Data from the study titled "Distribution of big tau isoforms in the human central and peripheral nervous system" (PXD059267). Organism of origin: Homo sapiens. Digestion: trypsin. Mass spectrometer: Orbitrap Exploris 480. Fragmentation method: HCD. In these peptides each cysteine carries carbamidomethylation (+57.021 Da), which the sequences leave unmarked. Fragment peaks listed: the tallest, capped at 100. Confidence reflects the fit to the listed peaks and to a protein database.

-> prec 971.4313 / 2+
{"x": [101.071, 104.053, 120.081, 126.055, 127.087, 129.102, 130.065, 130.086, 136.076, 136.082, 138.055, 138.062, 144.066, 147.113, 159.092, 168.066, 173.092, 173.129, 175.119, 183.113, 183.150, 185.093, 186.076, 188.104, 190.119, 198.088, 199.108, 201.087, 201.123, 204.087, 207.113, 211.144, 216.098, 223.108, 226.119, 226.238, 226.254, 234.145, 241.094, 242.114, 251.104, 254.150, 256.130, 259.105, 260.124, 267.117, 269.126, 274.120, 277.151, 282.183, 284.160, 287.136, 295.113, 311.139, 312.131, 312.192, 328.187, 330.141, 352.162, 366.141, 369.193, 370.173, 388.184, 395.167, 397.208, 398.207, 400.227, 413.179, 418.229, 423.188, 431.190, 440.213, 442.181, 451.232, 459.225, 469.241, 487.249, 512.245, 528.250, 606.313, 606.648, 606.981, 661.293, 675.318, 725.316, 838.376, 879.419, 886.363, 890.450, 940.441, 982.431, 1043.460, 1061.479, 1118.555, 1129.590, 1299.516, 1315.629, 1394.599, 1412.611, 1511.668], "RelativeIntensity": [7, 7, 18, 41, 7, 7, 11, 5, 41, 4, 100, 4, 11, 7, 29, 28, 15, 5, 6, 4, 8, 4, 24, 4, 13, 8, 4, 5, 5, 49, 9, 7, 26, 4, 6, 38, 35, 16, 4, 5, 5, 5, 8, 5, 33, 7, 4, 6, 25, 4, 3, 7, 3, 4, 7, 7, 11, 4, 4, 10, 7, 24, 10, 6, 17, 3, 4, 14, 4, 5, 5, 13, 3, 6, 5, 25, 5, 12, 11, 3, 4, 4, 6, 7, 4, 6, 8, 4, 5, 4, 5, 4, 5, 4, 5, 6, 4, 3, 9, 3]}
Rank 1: [+43.0058]-NTATVLDSDGSYFMYSK (uncertain)
Observed mass: 1940.848 Da
Identified fragments: 104.053 imm M, 120.081 imm F, 129.102 y1-H2O, 130.086 y1-NH3, 136.076 imm Y, 147.113 y1, 234.145 y2, 241.094 b2-H2O, 259.105 b2, 312.131 b3-H2O, 330.141 b3, 397.208 y3, 413.179 b4-H2O, 431.190 b4, 512.245 b5-H2O, 528.250 y4, 675.318 y5, 838.376 y6, 982.431 y8, 1299.516 y11, 1394.599 y12-H2O, 1412.611 y12, 1511.668 y13